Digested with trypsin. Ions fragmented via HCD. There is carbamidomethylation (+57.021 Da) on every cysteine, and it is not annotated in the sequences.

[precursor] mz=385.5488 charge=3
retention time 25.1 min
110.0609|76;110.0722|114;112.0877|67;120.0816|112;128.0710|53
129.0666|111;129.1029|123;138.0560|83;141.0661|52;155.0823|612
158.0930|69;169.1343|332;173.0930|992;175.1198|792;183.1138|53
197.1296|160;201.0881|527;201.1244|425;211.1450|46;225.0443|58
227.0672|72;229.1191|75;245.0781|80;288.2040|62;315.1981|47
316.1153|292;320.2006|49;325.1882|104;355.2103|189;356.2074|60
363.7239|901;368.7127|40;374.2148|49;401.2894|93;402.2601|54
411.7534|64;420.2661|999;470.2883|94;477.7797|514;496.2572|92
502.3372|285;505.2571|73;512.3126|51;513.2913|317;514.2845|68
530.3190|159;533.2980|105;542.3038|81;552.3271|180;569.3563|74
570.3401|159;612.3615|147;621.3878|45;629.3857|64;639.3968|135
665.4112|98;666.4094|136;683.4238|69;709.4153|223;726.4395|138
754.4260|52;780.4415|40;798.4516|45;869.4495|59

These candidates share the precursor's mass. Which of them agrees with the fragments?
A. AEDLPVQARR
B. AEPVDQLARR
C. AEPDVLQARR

AEDLPVQARR, option A. Counting the matched b and y ions gives 12 for A, 5 for B and 6 for C.

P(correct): 99%
What each peak is: imm(R-NH3) at 112.0877; y1-NH3 at 158.0930; int PV-CO at 169.1343; a2 at 173.0930; y1 at 175.1198; int PV at 197.1296; b2 at 201.0881; int DL-CO at 201.1244; int LP at 211.1450; int ED-H2O at 227.0672; int DL at 229.1191; int ED at 245.0781; y5^2 at 315.1981; b3 at 316.1153; int PVQ at 325.1882; y6-NH3^2 at 355.2103; int QAR at 356.2074; y6^2 at 363.7239; y3 at 402.2601; y7-NH3^2 at 411.7534; y7^2 at 420.2661; y8^2 at 477.7797; y4-NH3 at 513.2913; y4 at 530.3190; y9-H2O^2 at 533.2980; y9^2 at 542.3038; int PVQAR at 552.3271; y5-NH3 at 612.3615; y5 at 629.3857; y6-NH3 at 709.4153; y6 at 726.4395